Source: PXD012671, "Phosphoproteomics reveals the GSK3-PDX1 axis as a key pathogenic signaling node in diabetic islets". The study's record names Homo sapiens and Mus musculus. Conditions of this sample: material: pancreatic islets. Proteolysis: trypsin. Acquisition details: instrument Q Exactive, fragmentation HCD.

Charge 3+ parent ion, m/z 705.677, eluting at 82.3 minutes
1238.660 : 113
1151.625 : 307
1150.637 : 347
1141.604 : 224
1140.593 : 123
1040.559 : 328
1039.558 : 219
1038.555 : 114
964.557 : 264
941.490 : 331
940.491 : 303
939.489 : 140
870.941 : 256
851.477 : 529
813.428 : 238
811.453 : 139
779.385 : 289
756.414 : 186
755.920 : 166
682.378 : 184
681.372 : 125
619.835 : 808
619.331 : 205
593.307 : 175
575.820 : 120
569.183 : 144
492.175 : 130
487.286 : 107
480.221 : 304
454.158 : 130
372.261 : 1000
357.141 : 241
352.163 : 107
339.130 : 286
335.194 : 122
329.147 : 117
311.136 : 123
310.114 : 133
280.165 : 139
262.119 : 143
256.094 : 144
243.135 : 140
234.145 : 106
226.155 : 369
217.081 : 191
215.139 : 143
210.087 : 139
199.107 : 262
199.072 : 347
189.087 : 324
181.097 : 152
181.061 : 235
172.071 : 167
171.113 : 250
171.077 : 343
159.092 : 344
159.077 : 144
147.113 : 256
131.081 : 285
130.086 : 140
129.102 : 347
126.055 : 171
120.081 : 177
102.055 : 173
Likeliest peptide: ESGTDDFNVWIGLH[Carbamidomethyl]DPKK, 0.90
Formula: C94H139N25O31 | Share of listed intensity explained: 45% | Bond coverage: 12 of 17 | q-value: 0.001 | Protein match: Lithostathine-1-alpha (REG1A, P05451) | Residues the ladder does not order: E1-S2, G3-T4, N8-V9, G12-L13, P16-K17
Ions assigned:
372.261  y3
851.477  y7
1150.637  y9
199.072  b2-H2O
129.102  y1-H2O
159.092  imm. W
189.087  a2
480.221  int GLH[Carbamidomethyl]D
964.557  y8
147.113  y1
870.941  y14(2+)
357.141  b4-H2O
813.428  y13(2+)
217.081  b2
756.414  y12(2+) M+1
682.378  y11(2+)
120.081  imm. F
102.055  a1
755.920  y12(2+)
256.094  b3-H2O
130.086  y1-NH3
492.175  int DDFN
681.372  y5
575.820  y9(2+)
487.286  y4